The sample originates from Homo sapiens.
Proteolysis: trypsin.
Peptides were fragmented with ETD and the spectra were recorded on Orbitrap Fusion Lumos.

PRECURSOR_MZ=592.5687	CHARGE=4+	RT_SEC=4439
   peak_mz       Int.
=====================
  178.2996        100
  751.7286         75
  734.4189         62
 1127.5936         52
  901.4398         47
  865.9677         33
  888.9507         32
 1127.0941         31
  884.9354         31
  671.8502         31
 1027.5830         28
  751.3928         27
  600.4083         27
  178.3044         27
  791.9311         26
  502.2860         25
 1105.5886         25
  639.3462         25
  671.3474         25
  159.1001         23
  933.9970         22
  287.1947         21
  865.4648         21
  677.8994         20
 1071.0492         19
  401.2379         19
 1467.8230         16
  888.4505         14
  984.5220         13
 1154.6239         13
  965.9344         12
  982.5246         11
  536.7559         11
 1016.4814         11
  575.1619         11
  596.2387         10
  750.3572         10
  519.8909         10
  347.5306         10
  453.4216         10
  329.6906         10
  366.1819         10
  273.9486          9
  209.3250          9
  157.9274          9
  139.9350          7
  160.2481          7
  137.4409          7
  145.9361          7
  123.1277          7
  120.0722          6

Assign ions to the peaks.
| m/z | ion |
|---|---|
| 159.1001 | z1 +R |
| 287.1947 | z2 +K |
| 401.2379 | z3 +N |
| 502.2860 | z4 +T |
| 639.3462 | z5 +H |
| 901.4398 | z7 +DF |
| 536.7559 | z9(2+) +GN |
| 671.3474 | z11(2+) +RL |
| 884.9354 | z14(2+) +YYT |
| 751.3928 | z18(3+) |
| 600.4083 | c5 |
| 1027.5830 | c8 +YYT |
| 1467.8230 | c12 |
| 734.4189 | c12(2+) |
| 791.9311 | c13(2+) +D |
| 865.4648 | c14(2+) +F |
| 933.9970 | c15(2+) +H |
| 984.5220 | c16(2+) +T |
| 1105.5886 | c18(2+) +NK |
| 671.8502 | z11(2+) isotope |
| 865.9677 | c14(2+) isotope |

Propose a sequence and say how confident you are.
#1 VIIEKYYTRLGNDFHTNKR	confident, 99%